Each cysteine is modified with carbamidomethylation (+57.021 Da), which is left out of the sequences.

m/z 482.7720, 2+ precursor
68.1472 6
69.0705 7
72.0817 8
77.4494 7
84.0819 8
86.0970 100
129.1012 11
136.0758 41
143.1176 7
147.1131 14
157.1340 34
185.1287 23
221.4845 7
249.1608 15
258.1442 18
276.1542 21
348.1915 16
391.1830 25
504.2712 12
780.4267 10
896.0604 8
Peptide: IAYLIDEK (very strong)
Monoisotopic mass: 963.5277 Da; Precursor error: +1.8 ppm; Matched intensity: 84%; Backbone bonds with an ion: 6 of 7; Protein: ATP-dependent DNA helicase (pcrA, A0A0H2ZN88); Residues: 41-48; Species: Streptococcus pneumoniae; Measured neutral mass: 963.529 Da; Order not fixed by the main ion series: I1-A2
Matched peaks:
| m/z | ion |
|---|---|
| 86.0970 | imm. L/I |
| 136.0758 | imm. Y |
| 157.1340 | a2 |
| 391.1830 | y3 |
| 185.1287 | b2 |
| 276.1542 | y2 |
| 258.1442 | y2-H2O |
| 348.1915 | b3 |
| 147.1131 | y1 |
| 504.2712 | y4 |
| 129.1012 | y1-H2O |
| 780.4267 | y6 |
| 84.0819 | imm. K-NH3 |

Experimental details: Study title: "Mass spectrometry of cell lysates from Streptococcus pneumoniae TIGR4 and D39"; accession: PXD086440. Organisms in this study: Streptococcus pneumoniae TIGR4 and Streptococcus pneumoniae D39. Experimental condition: strain: D39; genotype: wild type; material: cell lysate; extract: size-exclusion fractions 4-5, >10 kDa, SDS-PAGE band. Proteins were proteolysed with trypsin. Run on Q Exactive HF.